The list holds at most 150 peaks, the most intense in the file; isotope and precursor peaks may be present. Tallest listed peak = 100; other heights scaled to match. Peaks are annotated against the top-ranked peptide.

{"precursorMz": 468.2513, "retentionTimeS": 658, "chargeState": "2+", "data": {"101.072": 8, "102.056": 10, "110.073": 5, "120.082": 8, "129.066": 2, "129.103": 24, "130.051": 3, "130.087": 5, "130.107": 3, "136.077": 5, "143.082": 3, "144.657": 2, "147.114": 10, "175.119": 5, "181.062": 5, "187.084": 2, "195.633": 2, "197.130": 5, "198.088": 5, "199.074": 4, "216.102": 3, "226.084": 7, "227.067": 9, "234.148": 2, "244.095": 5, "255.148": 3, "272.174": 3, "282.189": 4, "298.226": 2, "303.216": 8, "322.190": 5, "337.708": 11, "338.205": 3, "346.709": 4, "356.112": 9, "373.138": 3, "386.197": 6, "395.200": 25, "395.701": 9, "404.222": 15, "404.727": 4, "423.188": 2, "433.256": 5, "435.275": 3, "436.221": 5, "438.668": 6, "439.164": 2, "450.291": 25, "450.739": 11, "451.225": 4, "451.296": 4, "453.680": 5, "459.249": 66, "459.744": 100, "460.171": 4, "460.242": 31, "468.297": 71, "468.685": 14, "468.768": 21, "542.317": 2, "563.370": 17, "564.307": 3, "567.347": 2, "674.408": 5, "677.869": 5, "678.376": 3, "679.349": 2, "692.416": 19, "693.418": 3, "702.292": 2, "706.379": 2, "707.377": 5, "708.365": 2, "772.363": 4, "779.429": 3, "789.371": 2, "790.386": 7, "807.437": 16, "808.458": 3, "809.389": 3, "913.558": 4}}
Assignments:
- 101.07: a1
- 102.06: E immonium
- 120.08: F immonium
- 129.10: y1-18
- 130.09: y1-17
- 130.11: y1-18+i
- 147.11: y1
- 216.10: a2
- 226.08: b2-18
- 227.07: b2-17
- 244.10: b2
- 282.19: y4^2
- 303.22: y2
- 337.71: y5-18^2
- 346.71: y5^2
- 356.11: b3-17
- 373.14: b3
- 386.20: b6-18^2
- 395.20: b6^2
- 395.70: b6^2+i
- 404.22: y6^2
- 404.73: y6^2+i
- 433.26: y3-17
- 450.29: y3
- 451.30: y3+i
- 459.25: precursor-18^2
- 459.74: precursor-17^2
- 460.24: precursor-17^2+i
- 563.37: y4
- 674.41: y5-18
- 692.42: y5
- 693.42: y5+i
- 772.36: b6-17
- 807.44: y6
Putative peptide: QDELFRK
Confidence: 90%
PTMs: none | Intensity explained: 65% | Protein match: Efflux transporter periplasmic adaptor subunit (C3Y92_12565, A0A4P6HLE2) | Observed mass: 934.488 Da | Order not fixed by the main ion series: none

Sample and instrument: The sample: material: cells; genotype: wild type; treatment: electron donor: ethanol; dose: 20 mM; medium: sulfate basal medium with cobalt and vitamin B12; time: mid-exponential phase. The proteins were cleaved with trypsin. Instrument: Orbitrap Exploris 480; fragmentation: HCD.